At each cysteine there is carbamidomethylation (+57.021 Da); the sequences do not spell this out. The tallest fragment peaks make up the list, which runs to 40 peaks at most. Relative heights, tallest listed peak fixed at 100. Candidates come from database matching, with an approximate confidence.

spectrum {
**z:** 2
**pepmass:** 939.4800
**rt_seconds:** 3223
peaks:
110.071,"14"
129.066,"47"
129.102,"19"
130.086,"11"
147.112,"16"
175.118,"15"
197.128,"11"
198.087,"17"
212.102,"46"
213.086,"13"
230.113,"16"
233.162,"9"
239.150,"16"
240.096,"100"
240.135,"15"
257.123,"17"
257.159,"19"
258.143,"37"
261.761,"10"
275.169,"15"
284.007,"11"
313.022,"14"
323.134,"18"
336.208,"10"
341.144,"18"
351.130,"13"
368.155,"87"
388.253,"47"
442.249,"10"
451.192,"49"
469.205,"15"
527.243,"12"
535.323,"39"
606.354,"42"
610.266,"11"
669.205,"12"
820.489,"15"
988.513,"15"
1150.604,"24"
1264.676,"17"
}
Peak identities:
y1-H2O+ 129.102
y1-NH3+ 130.086
y1+ 147.112
a2+ 230.113
b2-H2O+ 240.096
int QQ 257.123
y2-H2O+ 257.159
y2-NH3+ 258.143
y2+ 275.169
b3-H2O+ 368.155
y3+ 388.253
b4-H2O+ 469.205
y4+ 535.323
y5+ 606.354
y7+ 820.489
y10+ 1150.604
Ranking: {"[Acetyl]-SQQTQLNTDLTAFLQK": "strong"}
Formula: C81H132N22O29 | Calculated mass: 1876.9531 Da | Error: -4.0 ppm | Backbone bonds with an ion: 7 of 15 | Taxon: Homo sapiens | Precursor neutral mass: 1876.945 Da

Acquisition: The sample was prepared from Homo sapiens. The digesting enzyme was trypsin. The peptide ions were fragmented by HCD.